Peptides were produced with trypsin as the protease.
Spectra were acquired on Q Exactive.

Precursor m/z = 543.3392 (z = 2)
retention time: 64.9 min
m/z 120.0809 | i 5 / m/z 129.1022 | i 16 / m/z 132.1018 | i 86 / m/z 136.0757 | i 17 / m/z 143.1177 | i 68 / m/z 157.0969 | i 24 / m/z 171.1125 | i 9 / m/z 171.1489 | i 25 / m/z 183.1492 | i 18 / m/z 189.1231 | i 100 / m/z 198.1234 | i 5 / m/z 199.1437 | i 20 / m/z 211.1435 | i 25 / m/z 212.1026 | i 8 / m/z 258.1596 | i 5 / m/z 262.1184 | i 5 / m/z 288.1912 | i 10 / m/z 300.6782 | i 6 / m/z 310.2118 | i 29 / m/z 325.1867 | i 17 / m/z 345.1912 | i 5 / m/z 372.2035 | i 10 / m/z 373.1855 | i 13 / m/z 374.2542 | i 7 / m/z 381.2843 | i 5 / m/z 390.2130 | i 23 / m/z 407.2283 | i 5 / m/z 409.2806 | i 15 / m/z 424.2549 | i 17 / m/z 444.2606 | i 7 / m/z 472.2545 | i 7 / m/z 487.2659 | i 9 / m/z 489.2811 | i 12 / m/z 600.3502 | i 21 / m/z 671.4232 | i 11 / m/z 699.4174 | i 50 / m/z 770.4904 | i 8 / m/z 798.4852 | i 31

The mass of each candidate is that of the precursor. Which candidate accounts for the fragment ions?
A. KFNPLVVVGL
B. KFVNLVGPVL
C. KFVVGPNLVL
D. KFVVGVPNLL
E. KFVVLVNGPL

A = KFNPLVVVGL. Matched b and y ion counts: 9 for A, 2 for B, 1 for C, 1 for D and 1 for E.

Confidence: 0.99
What each peak is: 120.0809: immonium F, 129.1022: internal-VG-CO, 132.1018: y1, 157.0969: internal-VG, 171.1125: y2-H2O, 171.1489: internal-VV-CO, 183.1492: internal-PL-CO, 189.1231: y2, 199.1437: internal-VV, 211.1435: internal-PL, 212.1026: internal-NP, 258.1596: b2-H2O, 262.1184: internal-FN, 288.1912: y3, 300.6782: b5²⁺, 310.2118: internal-PLV, 325.1867: internal-NPL, 372.2035: b3-H2O, 373.1855: b3-NH3, 390.2130: b3, 409.2806: internal-PLVV, 424.2549: internal-NPLV, 472.2545: internal-FNPL, 487.2659: b4, 600.3502: b5, 671.4232: a6, 699.4174: b6, 770.4904: a7, 798.4852: b7